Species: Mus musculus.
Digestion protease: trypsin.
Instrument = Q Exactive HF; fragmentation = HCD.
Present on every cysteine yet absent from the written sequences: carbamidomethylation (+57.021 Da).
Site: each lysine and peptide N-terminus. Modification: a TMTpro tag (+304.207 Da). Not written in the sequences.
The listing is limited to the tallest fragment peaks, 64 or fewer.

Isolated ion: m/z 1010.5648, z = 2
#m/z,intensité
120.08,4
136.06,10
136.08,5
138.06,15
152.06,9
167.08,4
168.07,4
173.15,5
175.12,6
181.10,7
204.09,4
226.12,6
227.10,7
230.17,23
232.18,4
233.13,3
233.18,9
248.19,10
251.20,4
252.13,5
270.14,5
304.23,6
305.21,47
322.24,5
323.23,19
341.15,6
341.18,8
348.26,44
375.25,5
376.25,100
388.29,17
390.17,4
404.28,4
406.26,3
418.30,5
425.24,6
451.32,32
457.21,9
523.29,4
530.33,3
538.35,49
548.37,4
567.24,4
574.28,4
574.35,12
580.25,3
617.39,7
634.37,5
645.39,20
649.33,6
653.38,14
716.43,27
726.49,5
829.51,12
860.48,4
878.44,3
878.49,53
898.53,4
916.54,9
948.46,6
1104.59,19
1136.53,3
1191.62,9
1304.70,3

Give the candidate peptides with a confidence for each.
APTAALSPEPQDSK (0.99)

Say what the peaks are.
376.25  b1
878.49  y5
538.35  y2
305.21  whole tag
348.26  a1
451.32  y1
716.43  b5
645.39  b4
1104.59  y7
653.38  y3
574.35  b3
829.51  b6
916.54  b7
1191.62  y8
341.18  PTAA internal
227.10  PE internal
617.39  a4
341.15  PQD internal
226.12  PQ internal
270.14  PTA internal
252.13  PTA-H2O internal
860.48  y5-H2O
898.53  b7-H2O
567.24  PEPQD internal
1304.70  y9

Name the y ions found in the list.
y1, y2, y3, y5, y7, y8 and y9.